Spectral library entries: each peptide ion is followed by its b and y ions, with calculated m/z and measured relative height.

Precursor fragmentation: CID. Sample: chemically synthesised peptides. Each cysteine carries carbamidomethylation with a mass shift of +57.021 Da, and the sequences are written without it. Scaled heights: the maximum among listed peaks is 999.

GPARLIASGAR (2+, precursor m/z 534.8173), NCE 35
687.415:999 y7
574.331:670 y6
461.247:636 y5
894.516:606 b10
679.425:331 b7
608.388:323 b6
382.220:289 b4
175.119:273 y1
390.210:221 y4
422.262:191 y8++
506.307:184 y10++
823.478:183 b9
495.304:183 b5
766.457:162 b8
457.780:105 y9++
226.119:90 b3
340.216:80 b7++
303.178:75 y3
412.243:36 b9++
246.156:28 y2
447.761:27 b10++
155.081:22 b2
843.516:19 y8
914.553:18 y9
344.211:8 y7++
231.127:7 y5++
248.156:5 b5++

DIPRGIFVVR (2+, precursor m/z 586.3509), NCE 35
528.837:999 y9++
472.295:160 y8++
520.324:37 y4
997.583:35 b9
690.430:32 y6
898.515:20 b8
175.119:14 y1
423.769:9 y7++
799.446:9 b7
482.272:7 b4
652.378:5 b6
449.761:3 b8++
633.408:3 y5
373.256:2 y3
499.295:2 b9++
539.294:2 b5
274.187:2 y2
400.227:2 b7++
229.118:2 b2
943.584:1 y8
846.531:1 y7
270.150:1 b5++
326.171:1 b3
326.692:1 b6++
317.208:1 y5++

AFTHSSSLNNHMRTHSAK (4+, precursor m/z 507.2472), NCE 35
603.292:999 y16+++
603.613:999 b16+++
598.291:376 y10++
569.609:218 y15+++
652.315:160 y17+++
627.292:131 b17+++
785.381:120 y14++
494.913:98 y13+++
495.233:98 b13+++
541.270:94 y9++
523.923:85 y14+++
654.833:69 y11++
698.349:63 y12++
415.719:57 y7++
219.113:52 b2
484.248:50 y8++
399.196:46 y10+++
399.520:46 b11+++
436.891:44 y11+++
741.865:36 y13++
742.347:36 b13++
718.315:33 b7
465.902:33 y12+++
350.198:24 y6++
320.160:24 b3
457.219:21 b4
574.602:17 b15+++
664.296:16 b12++
831.400:16 b8
544.251:15 b5
323.168:15 y8+++
416.203:15 b8++
699.390:14 y6
631.283:13 b6
473.225:11 b9++
530.246:10 b10++
443.200:9 b12+++
442.241:9 y4
361.182:9 y9+++
359.661:9 b7++
305.182:8 y3
543.289:8 y5
853.911:7 y15++
147.113:6 y1
218.150:6 y2
272.148:5 y5++
316.145:4 b6++
830.430:4 y7
1059.485:4 b10
945.442:4 b9
229.113:3 b4++
233.801:2 y6+++
277.482:1 y7+++
148.085:1 y4+++
153.095:1 y3++
967.489:1 y8

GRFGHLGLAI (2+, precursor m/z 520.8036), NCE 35
455.256:999 b9++
419.738:626 b8++
363.196:166 b7++
668.363:98 b6
555.279:89 b5
838.468:43 b8
725.384:43 b7
203.139:31 y2
486.329:30 y5
334.685:26 b6++
492.293:22 y9++
373.245:13 y4
827.477:12 y8
909.505:9 b9
623.388:8 y6
418.220:7 b4
316.223:6 y3
214.130:6 b2
361.198:3 b3
278.143:2 b5++
680.409:2 y7
312.197:1 y6++
414.242:1 y8++
983.578:1 y9

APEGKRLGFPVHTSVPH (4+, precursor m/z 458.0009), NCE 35
449.582:999 y12+++
554.302:786 y15+++
586.653:392 y16+++
511.288:387 y14+++
430.575:320 b12+++
576.830:296 b11++
540.278:217 y5
558.642:146 b16+++
253.130:135 y2
645.359:129 b12++
339.172:118 y6++
156.077:81 y1
788.933:79 b15++
439.230:78 y4
464.258:67 b13+++
169.097:61 b2
493.269:56 b14+++
526.291:51 b15+++
351.866:48 b10+++
352.198:48 y3
478.769:45 b9++
527.296:38 b10++
695.883:35 b13++
270.492:34 b8+++
270.642:34 y5++
298.140:34 b3
539.277:28 y10++
677.337:27 y6
320.182:22 b6++
595.819:19 y11++
492.281:17 y13+++
766.428:16 y14++
376.724:12 b7++
405.235:9 b8++
397.549:7 y11+++
384.889:6 b11+++
739.399:6 b14++
776.405:5 y7
956.531:5 b9
673.870:4 y12++
355.161:3 b4
639.357:3 b6
873.458:2 y8
752.441:2 b7
251.485:2 b7+++
220.119:1 y4++
830.950:1 y15++
242.132:1 b5++
226.450:1 y6+++
1152.652:1 b11
359.854:1 y10+++
1077.548:1 y10
1053.584:1 b10
259.473:1 y7+++
809.463:1 b8
837.460:1 b16++

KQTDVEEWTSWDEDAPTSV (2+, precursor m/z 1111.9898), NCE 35
1820.761:999 b15
1016.468:669 b8
1390.627:547 b11
403.219:497 y4
1207.511:359 y11
830.389:346 b7
1393.591:337 y12
1204.548:287 b10
1019.432:262 y9
1053.450:254 b18++
1505.654:207 b12
833.352:179 y8
1749.724:175 b14
701.346:157 b6
1009.934:140 b17++
1522.633:129 y13
1634.697:118 b13
474.256:108 y5
1750.744:106 y15
572.304:97 b5
1651.676:93 y14
959.411:77 b16++
718.325:68 y7
1117.516:66 b9
875.366:48 b14++
910.884:47 b15++
589.283:44 y6
473.235:33 b4
817.852:23 b13++
753.331:16 b12++
1966.819:14 y17
358.208:11 b3
559.262:8 b9++
1865.771:7 y16

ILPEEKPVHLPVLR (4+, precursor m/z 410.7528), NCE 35
471.945:999 y12+++
227.175:74 b2
509.640:68 y13+++
465.798:47 y8++
484.324:37 y4
396.580:23 y10+++
242.666:22 y4++
522.298:17 b9++
578.840:7 b10++
594.367:5 y10++
299.208:5 y5++
597.408:3 y5
453.271:3 b4
348.534:2 b9+++
451.603:2 b12+++
288.203:2 y2
658.888:2 y11++
930.588:2 y8
367.737:1 y6++
529.845:1 y9++
355.708:1 b6++
310.868:1 y8+++
439.594:1 y11+++
353.566:1 y9+++
582.313:1 b5
175.119:1 y1
734.467:1 y6
324.228:1 b3
676.900:1 b12++
707.414:1 y12++
906.529:1 b8
418.580:1 b11+++
833.536:1 y7
417.271:1 y7++
1043.588:1 b9
627.366:1 b11++
710.408:1 b6
489.297:1 b13+++
278.517:1 y7+++